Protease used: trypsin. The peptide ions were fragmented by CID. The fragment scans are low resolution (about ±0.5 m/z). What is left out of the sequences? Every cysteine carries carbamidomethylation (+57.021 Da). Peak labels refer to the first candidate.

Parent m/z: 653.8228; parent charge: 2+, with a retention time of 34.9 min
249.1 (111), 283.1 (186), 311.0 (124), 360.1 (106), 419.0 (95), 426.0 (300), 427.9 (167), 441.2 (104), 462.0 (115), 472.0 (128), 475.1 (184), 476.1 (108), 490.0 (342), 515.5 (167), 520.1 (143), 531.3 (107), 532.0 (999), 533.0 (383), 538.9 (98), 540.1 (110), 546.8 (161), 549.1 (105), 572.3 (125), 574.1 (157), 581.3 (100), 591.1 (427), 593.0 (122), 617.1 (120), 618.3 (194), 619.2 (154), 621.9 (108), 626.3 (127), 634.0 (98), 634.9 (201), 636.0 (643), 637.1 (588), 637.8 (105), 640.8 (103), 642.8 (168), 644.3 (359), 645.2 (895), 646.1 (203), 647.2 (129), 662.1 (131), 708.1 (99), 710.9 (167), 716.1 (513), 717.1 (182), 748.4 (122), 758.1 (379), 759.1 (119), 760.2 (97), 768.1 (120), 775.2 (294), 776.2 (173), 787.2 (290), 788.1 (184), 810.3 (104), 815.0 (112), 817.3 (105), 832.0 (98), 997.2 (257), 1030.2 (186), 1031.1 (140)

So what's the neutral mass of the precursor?
That works out to 1305.631 Da: (m/z − 1.00728) × 2.

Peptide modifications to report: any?
No reportable modification.

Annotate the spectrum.
360.1 y3, 475.1 y4, 515.5 y10(2+), 520.1 b4, 532.0 y5, 533.0 y5 isotope, 572.3 y11(2+), 574.1 b5-NH3, 591.1 b5, 662.1 b6, 716.1 y7, 717.1 y7 isotope, 775.2 b7, 776.2 b7 isotope, 787.2 y8, 788.1 y8 isotope, 1030.2 y10, 1031.1 y10 isotope

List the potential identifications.
YLNEAALGDANR, probability 99%

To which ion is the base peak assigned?
The signal at m/z 532.0 corresponds to y5, namely the last 5 residues (GDANR), charge 1+.

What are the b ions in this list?
b4, b5, b6 and b7.

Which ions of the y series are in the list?
y3, y4, y5, y7, y8, y10 and y11.

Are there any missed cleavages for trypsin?
None present.